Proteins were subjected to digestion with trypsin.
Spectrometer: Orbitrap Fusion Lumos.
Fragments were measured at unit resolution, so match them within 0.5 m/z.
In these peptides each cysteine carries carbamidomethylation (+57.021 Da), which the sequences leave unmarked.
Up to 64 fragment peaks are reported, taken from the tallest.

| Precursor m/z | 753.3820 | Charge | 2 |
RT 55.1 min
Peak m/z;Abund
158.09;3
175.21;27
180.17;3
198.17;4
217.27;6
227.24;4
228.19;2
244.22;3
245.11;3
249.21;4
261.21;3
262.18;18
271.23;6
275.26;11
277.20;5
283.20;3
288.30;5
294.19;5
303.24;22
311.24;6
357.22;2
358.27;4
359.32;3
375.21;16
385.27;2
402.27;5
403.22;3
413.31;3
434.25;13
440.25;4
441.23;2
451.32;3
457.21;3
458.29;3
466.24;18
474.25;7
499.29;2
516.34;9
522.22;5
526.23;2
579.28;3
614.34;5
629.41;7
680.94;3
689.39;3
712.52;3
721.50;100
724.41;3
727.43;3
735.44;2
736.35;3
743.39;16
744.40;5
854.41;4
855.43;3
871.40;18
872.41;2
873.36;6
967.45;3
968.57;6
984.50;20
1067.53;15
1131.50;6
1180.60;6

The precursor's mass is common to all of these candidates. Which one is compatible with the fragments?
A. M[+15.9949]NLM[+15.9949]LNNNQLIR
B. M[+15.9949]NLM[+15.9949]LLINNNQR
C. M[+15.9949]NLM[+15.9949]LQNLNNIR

Option C.

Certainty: 0.99
Marked peaks:
mz,ion
175.21,y1
288.30,y2
402.27,y3
516.34,y4
629.41,y5
743.39,y6
871.40,y7
984.50,y8
1131.50,y9
262.18,b2
375.21,b3
522.22,b4
158.09,y1-NH3
271.23,y2-NH3
385.27,y3-NH3
499.29,y4-NH3
854.41,y7-NH3
244.22,b2-H2O
245.11,b2-NH3
357.22,b3-H2O
358.27,b3-NH3
872.41,y7 iso1